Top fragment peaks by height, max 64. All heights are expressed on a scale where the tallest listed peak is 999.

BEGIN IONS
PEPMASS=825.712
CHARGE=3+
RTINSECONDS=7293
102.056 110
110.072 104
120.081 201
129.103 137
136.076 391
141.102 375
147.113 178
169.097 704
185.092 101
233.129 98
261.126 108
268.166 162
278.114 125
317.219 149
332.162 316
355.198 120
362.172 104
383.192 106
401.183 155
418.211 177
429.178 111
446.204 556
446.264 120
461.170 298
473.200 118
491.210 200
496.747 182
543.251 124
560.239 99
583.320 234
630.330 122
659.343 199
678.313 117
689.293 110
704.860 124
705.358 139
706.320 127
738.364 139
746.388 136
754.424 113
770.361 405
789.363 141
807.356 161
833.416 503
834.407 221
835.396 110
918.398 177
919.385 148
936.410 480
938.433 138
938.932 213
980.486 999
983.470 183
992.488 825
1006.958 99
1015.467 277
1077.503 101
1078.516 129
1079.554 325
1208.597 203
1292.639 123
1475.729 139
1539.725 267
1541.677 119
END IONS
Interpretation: PAYNPYTEPSM(+15.99)EVFSYHEGLK
Confidence: 99%
Mods: oxidation on M11; Molecular formula: C113H159N25O36S; Calculated mass: 2474.1100 Da; Bond coverage: 15 of 20
What each peak is: 102.056 -> Imm-E; 110.072 -> Imm-H; 120.081 -> Imm-F; 129.103 -> y1-H2O; 136.076 -> Imm-Y; 141.102 -> a2; 147.113 -> y1; 169.097 -> b2; 185.092 -> PS internal; 233.129 -> PY-CO internal; 261.126 -> PY internal; 278.114 -> YN internal; 317.219 -> y3; 332.162 -> b3; 362.172 -> PYT internal; 418.211 -> a4; 429.178 -> b4-NH3; 446.204 -> b4; 446.264 -> y4; 461.170 -> EPSM(+15.99) internal; 560.239 -> PSM(+15.99)EV internal; 583.320 -> y5; 678.313 -> y11++; 689.293 -> b6-NH3; 706.320 -> b6; 738.364 -> y13-CH4SO++; 746.388 -> y6; 770.361 -> y13++; 789.363 -> b7-H2O; 833.416 -> y7; 918.398 -> b8-H2O; 919.385 -> b8-NH3; 936.410 -> b8; 980.486 -> y8; 983.470 -> y17-CH4SO++; 1006.958 -> y17-NH3++; 1015.467 -> y17++; 1079.554 -> y9; 1208.597 -> y10; 1539.725 -> y13

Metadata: Recorded for this sample: organism: Gallus gallus; fraction: high-pH fraction 7. The enzyme used for digestion was trypsin. How were the spectra acquired? On Q Exactive, using HCD.